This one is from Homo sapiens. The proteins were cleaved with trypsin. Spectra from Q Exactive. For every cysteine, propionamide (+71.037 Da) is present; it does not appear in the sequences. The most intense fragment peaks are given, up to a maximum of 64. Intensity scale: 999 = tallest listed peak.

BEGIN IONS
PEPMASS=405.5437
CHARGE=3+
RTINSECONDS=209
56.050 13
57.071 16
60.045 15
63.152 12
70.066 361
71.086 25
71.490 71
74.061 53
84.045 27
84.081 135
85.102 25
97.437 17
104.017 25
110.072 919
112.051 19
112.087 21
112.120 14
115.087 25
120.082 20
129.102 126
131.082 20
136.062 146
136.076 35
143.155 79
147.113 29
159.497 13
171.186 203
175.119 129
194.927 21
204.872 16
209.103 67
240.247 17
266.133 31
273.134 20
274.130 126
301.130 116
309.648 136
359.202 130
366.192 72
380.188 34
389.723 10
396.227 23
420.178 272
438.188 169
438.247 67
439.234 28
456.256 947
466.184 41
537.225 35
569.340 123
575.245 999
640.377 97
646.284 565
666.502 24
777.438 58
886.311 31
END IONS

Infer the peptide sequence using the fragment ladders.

The precursor at m/z 405.5437, charge 3+, has a neutral mass of 1213.609 Da.

y ions, from the C-terminus, starting at water plus a proton (19.018):
y1 175.119: +156.101 = R
y3 359.202: +184.083 = a gap (could be P + S, in either order)
y4 456.256: +97.054 = P
y5 569.340: +113.084 = L/I
y6 640.377: +71.037 = A
y7 777.438: +137.061 = H
Between the last y ion and the whole peptide (MH+): 437.18 = an unassigned stretch

Here is the b series, read from the N-terminus and starting from a proton (1.007):
b2 301.130: +300.123 = a gap (could be H + Y, or N + W, in either order)
b3 438.188: +137.058 = H
b4 575.245: +137.057 = H
b5 646.284: +71.039 = A

Together the steps give [gap 300.123]HHALP[gap 184.083]R, with each open stretch written as its mass. Any L could be I.

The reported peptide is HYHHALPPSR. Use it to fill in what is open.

The gap of 300.123 is HY, calculated 300.122.
The gap of 184.083 is PS, calculated 184.085.
Calculated mass 1213.610 Da; observed 1213.609 Da.

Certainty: 99%
Marked peaks: 575.245 b4 | 456.256 y4 | 110.072 immonium H | 646.284 b5 | 70.066 immonium P | 420.178 b3-H2O | 438.188 b3 | 359.202 y3 | 175.119 y1 | 569.340 y5 | 301.130 b2 | 640.377 y6 | 209.103 int(HA) | 438.247 y4-H2O | 777.438 y7 | 136.076 immonium Y | 380.188 b6++ | 439.234 y4-NH3 | 112.087 immonium R-NH3 | 273.134 a2 | 60.045 immonium S